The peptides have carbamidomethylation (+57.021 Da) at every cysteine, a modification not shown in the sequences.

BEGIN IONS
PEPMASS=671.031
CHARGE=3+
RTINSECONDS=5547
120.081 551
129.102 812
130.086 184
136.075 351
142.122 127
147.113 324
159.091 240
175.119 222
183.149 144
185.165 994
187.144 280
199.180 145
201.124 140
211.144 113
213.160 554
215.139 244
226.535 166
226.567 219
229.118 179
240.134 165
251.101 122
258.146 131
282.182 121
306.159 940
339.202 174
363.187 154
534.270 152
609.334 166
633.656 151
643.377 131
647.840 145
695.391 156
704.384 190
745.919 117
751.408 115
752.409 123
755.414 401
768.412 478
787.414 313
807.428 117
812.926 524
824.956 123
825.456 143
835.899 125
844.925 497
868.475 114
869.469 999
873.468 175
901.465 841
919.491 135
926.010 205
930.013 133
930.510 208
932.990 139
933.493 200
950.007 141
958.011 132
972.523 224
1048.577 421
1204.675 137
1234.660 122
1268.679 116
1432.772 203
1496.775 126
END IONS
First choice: [-17.0265]-QRLESELRDLALQISEK
Match confidence: 0.90
Chemical formula: C86H147N25O30
Share of listed intensity explained: 21%
Cleavages seen: 8 of 16
Protein match: DNA repair protein RecN (Ferpe_1128, H9UCI6)
Residues the ladder does not order: Q1-E4, S5-E6, L7-A11
Fragment matches: 147.113: y1 | 363.187: y3 | 643.377: y11^2+ | 751.408: y13^2+ | 647.840: b11^2+ | 704.384: b12^2+ | 768.412: b13^2+ | 824.956: b14^2+ | 868.475: b15^2+ | 932.990: b16^2+ | 129.102: y1-H2O | 130.086: y1-NH3 | 258.146: y2-H2O | 807.428: y14-NH3^2+ | 825.456: b14^2+ isotope | 933.493: b16^2+ isotope

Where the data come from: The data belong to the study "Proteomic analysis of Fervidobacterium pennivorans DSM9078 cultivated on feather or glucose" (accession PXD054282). Taxonomy: Fervidobacterium pennivorans DSM 9078. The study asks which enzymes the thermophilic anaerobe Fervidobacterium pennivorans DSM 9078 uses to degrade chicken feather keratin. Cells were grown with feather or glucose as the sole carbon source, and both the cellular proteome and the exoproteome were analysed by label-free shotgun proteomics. Sample details: strain: DSM 9078; genome: CP003260. The peptides come from proteins digested with trypsin. Measurements were performed with Orbitrap Exploris 480 as the instrument.